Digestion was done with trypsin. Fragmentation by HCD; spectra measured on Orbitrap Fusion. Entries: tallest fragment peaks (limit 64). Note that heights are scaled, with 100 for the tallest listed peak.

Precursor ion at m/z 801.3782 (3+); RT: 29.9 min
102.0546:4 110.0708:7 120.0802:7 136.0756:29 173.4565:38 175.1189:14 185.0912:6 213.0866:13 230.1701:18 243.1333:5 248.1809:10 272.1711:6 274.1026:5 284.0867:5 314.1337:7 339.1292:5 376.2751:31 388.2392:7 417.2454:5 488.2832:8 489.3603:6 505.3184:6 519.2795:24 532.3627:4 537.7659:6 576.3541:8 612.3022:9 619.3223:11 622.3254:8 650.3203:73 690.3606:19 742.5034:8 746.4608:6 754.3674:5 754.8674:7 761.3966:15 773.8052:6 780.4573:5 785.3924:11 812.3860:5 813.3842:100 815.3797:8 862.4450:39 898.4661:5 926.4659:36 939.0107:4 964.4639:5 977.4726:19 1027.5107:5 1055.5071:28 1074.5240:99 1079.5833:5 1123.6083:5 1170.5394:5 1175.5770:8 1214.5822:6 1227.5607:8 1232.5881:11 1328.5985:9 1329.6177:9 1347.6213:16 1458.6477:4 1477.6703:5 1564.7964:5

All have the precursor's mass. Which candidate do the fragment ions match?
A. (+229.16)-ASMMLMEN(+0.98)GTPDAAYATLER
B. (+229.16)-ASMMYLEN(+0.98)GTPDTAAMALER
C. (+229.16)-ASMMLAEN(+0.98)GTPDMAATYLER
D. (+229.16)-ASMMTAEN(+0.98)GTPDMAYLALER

B fits best.

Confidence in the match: secure
Fragment assignments:
- 175.1189: y1
- 417.2454: y3
- 488.2832: y4
- 619.3223: y5
- 690.3606: y6
- 761.3966: y7
- 862.4450: y8
- 977.4726: y9
- 1074.5240: y10
- 537.7659: y10(2+)
- 1175.5770: y11
- 1232.5881: y12
- 1347.6213: y13
- 388.2392: b2
- 519.2795: b3
- 650.3203: b4
- 813.3842: b5
- 926.4659: b6
- 1055.5071: b7
- 1170.5394: b8
- 1227.5607: b9
- 1328.5985: b10
- 1214.5822: y12-H2O
- 1329.6177: y13-H2O
- 1458.6477: y14-H2O
- 622.3254: a4
- 785.3924: a5
- 1027.5107: a7
- 185.0912: int PD-CO
- 213.0866: int PD
- 243.1333: int LE
- 274.1026: int N(+0.98)GT
- 314.1337: int TPD
- 102.0546: Imm-E
- 136.0756: Imm-Y
- 230.1701: cleaved tag